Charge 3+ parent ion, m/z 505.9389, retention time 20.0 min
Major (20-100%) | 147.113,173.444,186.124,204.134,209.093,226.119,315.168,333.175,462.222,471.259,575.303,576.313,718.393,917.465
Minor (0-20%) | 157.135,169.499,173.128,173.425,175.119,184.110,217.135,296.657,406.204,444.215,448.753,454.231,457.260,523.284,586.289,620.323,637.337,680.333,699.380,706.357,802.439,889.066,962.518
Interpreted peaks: 147.113 is y1 +K | 204.134 is y2 +G | 333.175 is y3 +E | 462.222 is y4 +E | 575.303 is y5 +I | 802.439 is y7 +NI | 917.465 is y8 +D | 523.284 is y9^2 +K | 637.337 is y11^2 +LD | 471.259 is b4 | 186.124 is y2-H2O | 315.168 is y3-H2O | 444.215 is y4-H2O | 226.119 is b2-NH3 | 454.231 is b4-NH3 | 406.204 is b7-NH3^2
Possible sequences:
#1 NKLDKDNIIEEGK, probability 0.99
Formula: C64H110N18O24; Theoretical neutral mass: 1514.7940 Da; Error: +0.5 ppm; Matched intensity: 53%; Cleavages seen: 9 of 12; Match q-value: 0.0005; Protein: Pyruvate carboxylase (pycA, Q18CA4); Location: 889-901; Stretches of unproven order: N1-K2, L3-D4, N7-I8

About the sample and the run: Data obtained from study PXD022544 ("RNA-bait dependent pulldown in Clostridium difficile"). The biological material was derived from Clostridioides difficile 630. Conditions of this sample: strain: 630; material: cell lysate; extract: RNA-bait pull-down eluate (streptavidin beads). The peptides result from digestion with trypsin. Fragment spectra were generated by HCD and measured on Orbitrap Fusion.